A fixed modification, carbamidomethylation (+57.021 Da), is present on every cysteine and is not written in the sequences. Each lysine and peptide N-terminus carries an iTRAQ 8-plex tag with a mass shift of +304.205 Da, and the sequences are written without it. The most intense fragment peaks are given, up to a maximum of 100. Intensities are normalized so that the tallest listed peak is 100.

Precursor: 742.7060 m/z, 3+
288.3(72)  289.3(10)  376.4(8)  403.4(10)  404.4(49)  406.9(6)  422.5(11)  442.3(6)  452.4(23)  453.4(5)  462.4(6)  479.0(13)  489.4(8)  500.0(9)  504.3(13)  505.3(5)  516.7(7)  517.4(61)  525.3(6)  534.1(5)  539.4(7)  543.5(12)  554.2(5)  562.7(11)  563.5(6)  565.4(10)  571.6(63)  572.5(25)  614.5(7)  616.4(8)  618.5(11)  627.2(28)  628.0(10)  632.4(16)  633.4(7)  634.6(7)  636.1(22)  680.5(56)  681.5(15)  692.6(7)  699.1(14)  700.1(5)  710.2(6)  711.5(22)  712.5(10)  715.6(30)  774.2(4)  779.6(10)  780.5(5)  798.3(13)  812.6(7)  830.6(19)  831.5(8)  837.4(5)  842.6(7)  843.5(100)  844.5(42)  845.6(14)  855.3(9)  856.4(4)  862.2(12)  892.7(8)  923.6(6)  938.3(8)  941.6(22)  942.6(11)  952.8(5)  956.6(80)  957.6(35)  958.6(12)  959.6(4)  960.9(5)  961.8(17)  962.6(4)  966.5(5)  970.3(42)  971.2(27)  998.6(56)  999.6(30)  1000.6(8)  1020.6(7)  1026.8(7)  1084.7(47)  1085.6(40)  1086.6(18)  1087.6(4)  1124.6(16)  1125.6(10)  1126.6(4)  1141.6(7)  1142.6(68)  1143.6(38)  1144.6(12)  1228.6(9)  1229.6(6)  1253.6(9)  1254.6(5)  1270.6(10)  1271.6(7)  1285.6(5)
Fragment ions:
y2 288.3
y3 403.4
y4 504.3
y5 632.4
y7 830.6
y8 941.6
y9 998.6
y9^2+ 500.0
y10^2+ 543.5
y11 1142.6
y12 1270.6
y12^2+ 636.1
y13^2+ 692.6
y14^2+ 774.2
b1 452.4
b2 565.4
b3 680.5
b4 843.5
b4^2+ 422.5
b5 956.6
b5^2+ 479.0
b6 1084.7
b7 1141.6
b8 1228.6
b10^2+ 699.1
b13^2+ 862.2
b15^2+ 970.3
y6-H2O 711.5
y7-H2O 812.6
y8-H2O 923.6
y12-NH3 1253.6
y11^2+ or b7^2+ 571.6
b7-NH3 or y11-H2O 1124.6
b1 isotope 453.4
y4 isotope 505.3
y5 isotope 633.4
b3 isotope 681.5
b4 isotope 844.5
y8 isotope 942.6
b5 isotope 957.6
y9 isotope 999.6
y11 isotope 1143.6
b8 isotope 1229.6
y12-NH3 isotope 1254.6
y12 isotope 1271.6
Best match: M[+15.9949]LDYLQGSGE[-18.0106]TPQTDIR
Estimated probability: 55%
Not ruled out: M[+15.9949]LDYLQGSGET[-18.0106]PQTDIR (prob. 20%); M[+15.9949]LDYLQGS[-18.0106]GETPQTDIR (prob. 10%)
Localization is not certain.

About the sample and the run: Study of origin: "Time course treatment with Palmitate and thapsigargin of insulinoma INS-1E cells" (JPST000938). organism=Rattus rattus. Sample conditions: material: INS-1E insulinoma cells; strain: INS-1E. Enzymatic digestion was performed using trypsin. Mass spectrometer LTQ Orbitrap Velos, fragmentation CID. Expect fragment mass errors of up to 0.5 m/z.